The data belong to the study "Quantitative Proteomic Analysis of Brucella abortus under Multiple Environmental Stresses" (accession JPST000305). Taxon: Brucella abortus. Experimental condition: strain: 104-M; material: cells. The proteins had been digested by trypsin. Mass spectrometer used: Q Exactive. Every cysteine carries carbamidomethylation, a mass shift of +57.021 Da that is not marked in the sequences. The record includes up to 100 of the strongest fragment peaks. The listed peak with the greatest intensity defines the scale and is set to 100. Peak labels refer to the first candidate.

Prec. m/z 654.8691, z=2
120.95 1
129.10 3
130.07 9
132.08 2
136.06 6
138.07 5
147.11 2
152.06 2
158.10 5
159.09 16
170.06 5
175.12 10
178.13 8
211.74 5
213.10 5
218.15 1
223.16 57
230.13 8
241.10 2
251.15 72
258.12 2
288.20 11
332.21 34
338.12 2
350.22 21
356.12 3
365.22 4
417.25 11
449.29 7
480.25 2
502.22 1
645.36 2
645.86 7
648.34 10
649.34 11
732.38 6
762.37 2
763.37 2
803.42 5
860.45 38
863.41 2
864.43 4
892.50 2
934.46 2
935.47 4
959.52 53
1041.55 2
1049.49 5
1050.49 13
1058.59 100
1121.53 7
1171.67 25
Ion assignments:
ion	m/z
y1 +R	175.12
y2 +I	288.20
y3 +E	417.25
y5 +LD	645.36
y6 +S	732.38
y7 +A	803.42
y8 +G	860.45
y9 +V	959.52
y10 +V	1058.59
y11 +L	1171.67
b2 +HL	251.15
b3 +V	350.22
b4 +V	449.29
b9	892.50
y10-NH3	1041.55
b3-H2O	332.21
a2	223.16
p-H2O^2	645.86
Leading candidate: HLVVGASLDEIR [99%]
Modified residues: none
Intensity explained: 74%
Backbone bonds with an ion: 10 of 11
Order taken from the database: L8-D9
Likely co-fragmented peptide: WADATNPADFAK (2+, m/z 653.81): y1 147.11, y2 218.15, b2 258.12, y3 365.22, y4 480.25, y9 934.46, y10 1049.49